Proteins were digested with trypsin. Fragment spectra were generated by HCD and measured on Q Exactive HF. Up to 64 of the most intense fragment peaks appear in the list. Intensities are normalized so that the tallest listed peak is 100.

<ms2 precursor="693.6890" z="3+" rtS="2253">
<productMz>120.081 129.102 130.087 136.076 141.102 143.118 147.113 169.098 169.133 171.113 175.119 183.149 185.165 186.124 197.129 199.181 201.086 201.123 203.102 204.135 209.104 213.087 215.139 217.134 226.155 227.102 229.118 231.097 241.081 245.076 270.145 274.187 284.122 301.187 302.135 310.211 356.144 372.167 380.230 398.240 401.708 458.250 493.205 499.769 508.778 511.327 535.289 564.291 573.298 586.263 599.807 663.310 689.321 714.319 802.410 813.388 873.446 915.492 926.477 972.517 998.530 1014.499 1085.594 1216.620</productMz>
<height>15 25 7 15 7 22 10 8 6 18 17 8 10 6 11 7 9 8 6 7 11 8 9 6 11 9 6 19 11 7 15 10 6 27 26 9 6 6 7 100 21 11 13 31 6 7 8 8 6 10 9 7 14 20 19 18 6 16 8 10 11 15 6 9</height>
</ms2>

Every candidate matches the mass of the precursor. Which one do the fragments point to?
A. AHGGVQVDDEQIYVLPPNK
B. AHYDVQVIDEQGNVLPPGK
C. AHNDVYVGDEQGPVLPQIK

Answer B: AHYDVQVIDEQGNVLPPGK. Compare the matched b and y ions: 2 for A, 11 for B and 2 for C.

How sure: near certain
Annotation: 147.113 y1, 204.135 y2, 301.187 y3, 398.240 y4, 511.327 y5, 209.104 b2, 372.167 b3, 586.263 b5, 714.319 b6, 813.388 b7, 926.477 b8, 129.102 y1-H2O, 130.087 y1-NH3, 186.124 y2-H2O, 380.230 y4-H2O, 310.211 int(VLP), 136.076 immonium Y